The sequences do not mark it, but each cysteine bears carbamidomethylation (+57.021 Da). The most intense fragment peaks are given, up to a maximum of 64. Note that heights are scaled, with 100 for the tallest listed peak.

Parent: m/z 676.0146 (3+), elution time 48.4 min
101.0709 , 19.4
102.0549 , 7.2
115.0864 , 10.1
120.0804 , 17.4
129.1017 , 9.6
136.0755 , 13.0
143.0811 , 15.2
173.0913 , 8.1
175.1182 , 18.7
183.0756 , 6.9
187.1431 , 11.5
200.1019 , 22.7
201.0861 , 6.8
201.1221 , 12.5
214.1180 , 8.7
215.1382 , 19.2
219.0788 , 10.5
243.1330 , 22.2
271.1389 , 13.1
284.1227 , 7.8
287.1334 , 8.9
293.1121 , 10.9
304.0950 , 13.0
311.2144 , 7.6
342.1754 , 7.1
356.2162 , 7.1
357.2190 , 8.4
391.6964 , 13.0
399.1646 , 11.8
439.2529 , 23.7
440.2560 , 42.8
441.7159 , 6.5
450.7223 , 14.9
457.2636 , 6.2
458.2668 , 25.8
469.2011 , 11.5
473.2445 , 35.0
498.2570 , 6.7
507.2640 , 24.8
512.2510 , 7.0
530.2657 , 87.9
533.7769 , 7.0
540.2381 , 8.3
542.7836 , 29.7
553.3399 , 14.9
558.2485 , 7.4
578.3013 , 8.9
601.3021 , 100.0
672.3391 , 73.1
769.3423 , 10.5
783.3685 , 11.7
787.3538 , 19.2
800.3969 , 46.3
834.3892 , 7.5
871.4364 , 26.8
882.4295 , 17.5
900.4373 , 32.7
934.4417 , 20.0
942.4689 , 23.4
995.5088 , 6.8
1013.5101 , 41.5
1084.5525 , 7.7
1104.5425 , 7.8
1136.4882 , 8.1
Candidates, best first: {"EATGQATQLIAAAQAAGPSNR": "very strong"}
Modified residues: none
Formula: C83H140N28O31
Monoisotopic mass: 2025.0239 Da
Cleavages seen: 12 of 20
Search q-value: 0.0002
Neutral mass: 2025.022 Da
Assigned peaks: 101.07 Imm-Q, 102.05 a1+, 115.09 int. AA-CO, 143.08 int. AA, 173.09 a2+, 175.12 y1+, 183.08 b2-H2O+, 200.10 int. QA, 201.09 b2+, 214.12 int. AAA, 271.14 int. AAQ, 284.12 b3-H2O+, 287.13 int. TGQ, 342.18 int. AAAQ, 391.70 y8-H2O++, 469.20 b5-H2O+, 473.24 y4+, 498.26 y11-H2O++, 512.25 y5-H2O+, 530.27 y5+, 540.24 b6-H2O+, 558.25 b6+, 601.30 y6+, 672.34 y7+, 769.34 b8-H2O+, 783.37 y8-NH3+, 787.35 b8+, 800.40 y8+, 871.44 y9+, 882.43 b9-H2O+, 900.44 b9+, 942.47 y10+, 995.51 b10-H2O+, 1013.51 parent++, 1084.55 b11+

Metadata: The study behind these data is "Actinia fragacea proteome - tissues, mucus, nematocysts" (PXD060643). The biological source of the sample is Actinia fragacea. Sample conditions: extract: SDT buffer protein extract, trypsin digest. The digestion used trypsin. Spectrometer: Q Exactive HF.